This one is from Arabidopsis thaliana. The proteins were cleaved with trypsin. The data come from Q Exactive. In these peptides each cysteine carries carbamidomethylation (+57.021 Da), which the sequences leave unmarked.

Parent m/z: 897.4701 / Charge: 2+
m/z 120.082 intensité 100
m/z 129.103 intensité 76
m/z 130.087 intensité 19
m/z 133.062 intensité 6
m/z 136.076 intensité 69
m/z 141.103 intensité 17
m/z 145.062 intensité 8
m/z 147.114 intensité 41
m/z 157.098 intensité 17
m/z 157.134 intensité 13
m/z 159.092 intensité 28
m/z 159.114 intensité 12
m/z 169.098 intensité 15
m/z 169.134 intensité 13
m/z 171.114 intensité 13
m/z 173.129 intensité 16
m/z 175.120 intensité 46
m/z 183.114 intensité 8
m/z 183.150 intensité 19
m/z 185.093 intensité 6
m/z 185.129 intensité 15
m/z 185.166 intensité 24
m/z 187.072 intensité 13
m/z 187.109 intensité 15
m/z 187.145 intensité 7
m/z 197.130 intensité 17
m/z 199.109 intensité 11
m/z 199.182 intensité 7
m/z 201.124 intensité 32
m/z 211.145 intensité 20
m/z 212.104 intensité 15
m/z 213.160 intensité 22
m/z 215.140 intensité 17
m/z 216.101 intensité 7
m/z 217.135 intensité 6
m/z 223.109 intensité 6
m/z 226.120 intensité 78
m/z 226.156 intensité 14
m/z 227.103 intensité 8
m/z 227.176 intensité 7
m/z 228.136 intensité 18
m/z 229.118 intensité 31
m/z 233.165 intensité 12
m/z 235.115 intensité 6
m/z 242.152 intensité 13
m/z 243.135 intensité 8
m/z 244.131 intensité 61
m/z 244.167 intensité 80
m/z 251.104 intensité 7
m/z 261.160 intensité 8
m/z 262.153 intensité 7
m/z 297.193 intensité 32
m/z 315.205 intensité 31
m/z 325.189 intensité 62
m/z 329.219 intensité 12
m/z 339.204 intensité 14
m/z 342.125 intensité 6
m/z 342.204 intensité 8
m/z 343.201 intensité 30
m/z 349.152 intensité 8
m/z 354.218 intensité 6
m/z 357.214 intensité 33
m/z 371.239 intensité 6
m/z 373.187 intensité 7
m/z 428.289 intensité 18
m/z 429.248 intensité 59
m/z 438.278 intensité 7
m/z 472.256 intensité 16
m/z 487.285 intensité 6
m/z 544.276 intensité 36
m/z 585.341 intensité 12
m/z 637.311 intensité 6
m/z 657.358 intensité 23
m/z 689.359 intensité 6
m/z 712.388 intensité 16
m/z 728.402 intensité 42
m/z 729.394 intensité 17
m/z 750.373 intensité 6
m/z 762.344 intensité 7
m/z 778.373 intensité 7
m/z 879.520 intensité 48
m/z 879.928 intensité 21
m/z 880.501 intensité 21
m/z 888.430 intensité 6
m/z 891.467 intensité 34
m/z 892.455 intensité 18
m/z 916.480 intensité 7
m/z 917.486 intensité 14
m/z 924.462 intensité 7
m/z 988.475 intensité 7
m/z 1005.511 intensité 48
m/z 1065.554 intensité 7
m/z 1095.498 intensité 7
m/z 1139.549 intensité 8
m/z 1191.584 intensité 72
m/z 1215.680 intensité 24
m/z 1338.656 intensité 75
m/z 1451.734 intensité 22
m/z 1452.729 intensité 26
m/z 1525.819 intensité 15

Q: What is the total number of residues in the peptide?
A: 16 residues in total.

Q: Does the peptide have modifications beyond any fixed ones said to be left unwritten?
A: No, none to report.

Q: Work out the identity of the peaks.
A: y_1 147.114, y_2 244.167, y_4 429.248, y_5 544.276, y_6 657.358, y_7 728.402, y_8 891.467, y_9 1005.511, y_10 1191.584, y_11 1338.656, y_12 1451.734, b_2 157.098, b_3 244.131, b_4 343.201, y_1-NH3 130.087, y_2-H2O 226.156, y_3-H2O 354.218, y_9-NH3 988.475, b_3-H2O 226.120, b_4-H2O 325.189, b_5-H2O 438.278, b_6-H2O 585.341, a_2 129.103, a_4 315.205, internal GS 145.062, internal AI-CO 157.134, internal SV-CO 159.114, internal SV-H2O 169.098, internal AI 185.129, internal VI-CO 185.166, internal SV 187.109, internal ID-CO 201.124, internal VI 213.160, internal ID 229.118, internal IF-CO 233.165, internal IF 261.160, internal NYA 349.152, internal GSVI 357.214, F immonium 120.082, Y immonium 136.076, W immonium 159.092, y_12 M+1 1452.729

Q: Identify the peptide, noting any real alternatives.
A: VGSVIFWNYAIDGQPK, very strong

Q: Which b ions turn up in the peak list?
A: b2, b3 and b4.